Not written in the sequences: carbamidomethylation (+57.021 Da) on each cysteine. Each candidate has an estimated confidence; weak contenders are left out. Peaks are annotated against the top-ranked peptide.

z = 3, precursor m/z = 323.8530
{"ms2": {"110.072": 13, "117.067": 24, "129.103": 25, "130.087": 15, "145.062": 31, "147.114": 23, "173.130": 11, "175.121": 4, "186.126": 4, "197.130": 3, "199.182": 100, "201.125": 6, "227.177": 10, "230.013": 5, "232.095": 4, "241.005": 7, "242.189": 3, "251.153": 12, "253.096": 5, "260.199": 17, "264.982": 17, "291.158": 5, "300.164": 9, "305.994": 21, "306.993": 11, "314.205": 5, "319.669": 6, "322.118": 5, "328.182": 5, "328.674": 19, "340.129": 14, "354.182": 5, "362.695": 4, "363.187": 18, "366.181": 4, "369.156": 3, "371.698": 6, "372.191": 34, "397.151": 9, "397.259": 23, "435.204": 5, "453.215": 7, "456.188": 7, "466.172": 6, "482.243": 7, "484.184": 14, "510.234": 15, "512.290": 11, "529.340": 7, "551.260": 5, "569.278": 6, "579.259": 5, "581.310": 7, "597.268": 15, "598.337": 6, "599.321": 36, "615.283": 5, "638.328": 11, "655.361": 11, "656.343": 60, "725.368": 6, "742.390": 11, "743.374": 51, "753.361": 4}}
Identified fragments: 147.114 [y1+ +K], 260.199 [y2+ +L], 397.259 [y3+ +H], 512.290 [y4+ +N[Deamidated]], 599.321 [y5+ +S], 300.164 [y5++], 656.343 [y6+ +G], 328.674 [y6++], 743.374 [y7+ +S], 372.191 [y7++], 227.177 [b2+ +LI], 129.103 [y1-H2O+], 130.087 [y1-NH3+], 242.189 [y2-H2O+], 581.310 [y5-H2O+], 291.158 [y5-H2O++], 638.328 [y6-H2O+], 319.669 [y6-H2O++], 725.368 [y7-H2O+], 363.187 [y7-H2O++], 199.182 [a2+], 117.067 [int(SG-CO)], 145.062 [int(SG)], 173.130 [int(IS-CO)], 201.125 [int(IS)], 232.095 [int(SGS)], 251.153 [int(HL)], 253.096 [int(N[Deamidated]H)], 322.118 [int(SN[Deamidated]H-H2O)], 340.129 [int(SN[Deamidated]H)], 366.181 [int(N[Deamidated]HL)], 397.151 [int(GSN[Deamidated]H)], 453.215 [int(SN[Deamidated]HL)], 110.072 [H immonium]
Suggested sequence: LISGSN[Deamidated]HLK (confidence 0.99)
Mods: deamidation on N6; Formula: C42H72N12O14; Calculated monoisotopic mass: 968.5291 Da; Intensity explained: 74%; Protein's organism: Homo sapiens; Observed mass: 968.537 Da; Order taken from the database: none

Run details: Derived from Homo sapiens. The digesting enzyme was trypsin. Tandem mass spectra were obtained by HCD.